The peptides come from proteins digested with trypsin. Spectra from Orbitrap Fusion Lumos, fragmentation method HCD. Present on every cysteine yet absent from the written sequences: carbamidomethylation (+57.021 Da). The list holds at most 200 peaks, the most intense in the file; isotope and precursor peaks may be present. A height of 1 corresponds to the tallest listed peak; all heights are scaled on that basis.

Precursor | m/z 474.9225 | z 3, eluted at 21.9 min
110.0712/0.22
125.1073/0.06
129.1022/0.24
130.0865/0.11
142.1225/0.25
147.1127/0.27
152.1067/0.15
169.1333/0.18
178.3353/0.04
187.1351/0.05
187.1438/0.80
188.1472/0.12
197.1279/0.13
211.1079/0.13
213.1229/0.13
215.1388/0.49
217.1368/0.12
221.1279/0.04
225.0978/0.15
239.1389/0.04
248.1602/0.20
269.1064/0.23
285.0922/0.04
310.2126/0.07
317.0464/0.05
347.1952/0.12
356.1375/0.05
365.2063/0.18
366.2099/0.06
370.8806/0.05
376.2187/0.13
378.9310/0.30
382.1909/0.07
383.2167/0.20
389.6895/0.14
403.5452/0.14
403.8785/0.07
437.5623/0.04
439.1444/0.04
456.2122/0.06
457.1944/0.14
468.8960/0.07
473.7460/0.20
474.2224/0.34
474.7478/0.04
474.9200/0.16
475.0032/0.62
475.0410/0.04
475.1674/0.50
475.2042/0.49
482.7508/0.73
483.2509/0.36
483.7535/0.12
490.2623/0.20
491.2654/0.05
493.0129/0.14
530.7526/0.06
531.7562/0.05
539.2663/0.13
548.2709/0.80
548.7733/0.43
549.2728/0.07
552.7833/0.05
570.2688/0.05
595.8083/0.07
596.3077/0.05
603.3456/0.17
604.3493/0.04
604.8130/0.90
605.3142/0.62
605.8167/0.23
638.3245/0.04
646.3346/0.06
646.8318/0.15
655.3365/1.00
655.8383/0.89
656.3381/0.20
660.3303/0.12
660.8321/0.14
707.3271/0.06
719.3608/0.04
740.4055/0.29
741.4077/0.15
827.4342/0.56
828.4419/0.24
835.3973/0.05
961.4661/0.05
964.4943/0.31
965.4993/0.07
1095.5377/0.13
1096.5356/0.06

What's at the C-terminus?
The residue is lysine (K).

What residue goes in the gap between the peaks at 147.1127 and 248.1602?
Spacing 101.0475 -> threonine (T), residue mass 101.0477.

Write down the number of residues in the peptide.
13 residues in total.

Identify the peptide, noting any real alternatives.
1. LTIMHSHINGATK, probability 99%

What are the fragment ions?
110.0712 (imm H), 129.1022 (y1-H2O), 130.0865 (y1-NH3), 147.1127 (y1), 187.1438 (a2), 188.1472 (a2 isotope), 197.1279 (b2-H2O), 215.1388 (b2), 225.0978 (int HS), 248.1602 (y2), 269.1064 (int MH), 310.2126 (b3-H2O), 356.1375 (int MHS), 376.2187 (y4), 382.1909 (int IMH), 403.5452 (y11^3), 403.8785 (y11^3 isotope), 474.9200 (precursor^3), 482.7508 (y9^2), 483.2509 (y9^2 isotope), 483.7535 (y9^2 2nd isotope), 490.2623 (y5), 491.2654 (y5 isotope), 539.2663 (y10-H2O^2), 548.2709 (y10^2), 548.7733 (y10^2 isotope), 549.2728 (y10^2 2nd isotope), 552.7833 (b10^2), 595.8083 (y11-H2O^2), 596.3077 (y11-H2O^2 isotope), 603.3456 (y6), 604.3493 (y6 isotope), 604.8130 (y11^2), 605.3142 (y11^2 isotope), 605.8167 (y11^2 2nd isotope), 646.3346 (y12-H2O^2), 655.3365 (y12^2), 655.8383 (y12^2 isotope), 656.3381 (y12^2 2nd isotope), 740.4055 (y7), 741.4077 (y7 isotope), 827.4342 (y8), 828.4419 (y8 isotope), 964.4943 (y9), 965.4993 (y9 isotope), 1095.5377 (y10), 1096.5356 (y10 isotope)